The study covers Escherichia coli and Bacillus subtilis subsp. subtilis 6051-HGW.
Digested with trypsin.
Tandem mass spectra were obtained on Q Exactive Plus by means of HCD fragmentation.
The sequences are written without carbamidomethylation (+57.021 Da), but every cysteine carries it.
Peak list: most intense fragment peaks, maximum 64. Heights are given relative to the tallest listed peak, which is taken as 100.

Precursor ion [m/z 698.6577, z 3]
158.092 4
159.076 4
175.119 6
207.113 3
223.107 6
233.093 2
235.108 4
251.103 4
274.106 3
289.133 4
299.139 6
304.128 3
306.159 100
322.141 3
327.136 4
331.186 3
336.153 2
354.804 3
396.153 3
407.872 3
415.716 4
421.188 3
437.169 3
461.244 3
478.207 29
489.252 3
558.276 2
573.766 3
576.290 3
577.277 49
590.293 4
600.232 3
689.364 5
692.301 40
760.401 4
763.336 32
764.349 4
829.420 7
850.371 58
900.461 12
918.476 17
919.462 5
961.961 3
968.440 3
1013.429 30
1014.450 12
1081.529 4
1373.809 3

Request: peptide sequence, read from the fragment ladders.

The uncharged mass of the precursor at m/z 698.6577 (3+) is 2092.951 Da.

Start at 19.018 (water plus a proton) and follow the y series from the C-terminus:
y1 175.119: +156.101 = R
y2 306.159: +131.040 = M
y3 421.188: +115.029 = D
y4 478.207: +57.019 = G
y5 577.277: +99.070 = V
y6 692.301: +115.024 = D
y7 763.336: +71.035 = A
y8 850.371: +87.035 = S
y9 1013.429: +163.058 = Y
From the final y ion to the whole peptide (MH+): 1080.53 = unidentified residues

Stepping through the b ions from the N-terminus, beginning from a proton (1.007):
b? 590.293: +589.286 = unidentified residues
b? 689.364: +99.071 = V
b? 760.401: +71.037 = A
b? 918.476: +158.075 = a gap (could be A + S, or G + T, in either order)
b? 1081.529: +163.053 = Y

That gives [589.286]VA[158.075]YYSADVGDMR; these steps do not settle the rest.

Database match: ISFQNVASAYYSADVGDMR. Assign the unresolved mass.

ISFQN weighs 589.286, for the gap of 589.286.
SA weighs 158.069, for the gap of 158.075.
The whole peptide comes to 2092.952 Da, against 2092.951 measured.

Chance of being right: 0.99
Ions assigned:
mz,ion
306.159,y2+
850.371,y8+
577.277,y5+
692.301,y6+
763.336,y7+
1013.429,y9+
478.207,y4+
918.476,b9+
900.461,b9-H2O+
829.420,b8-H2O+
223.107,internal YS-CO
299.139,internal YY-CO
175.119,y1+
689.364,b6+
235.108,internal SF
289.133,y2-NH3+
159.076,internal AS
327.136,internal YY
251.103,internal YS
158.092,y1-NH3+
590.293,b5+
1081.529,b10+
760.401,b7+
207.113,internal SF-CO
322.141,internal SAY
437.169,internal YSAD
421.188,y3+
304.128,internal SAY-H2O
233.093,internal YS-H2O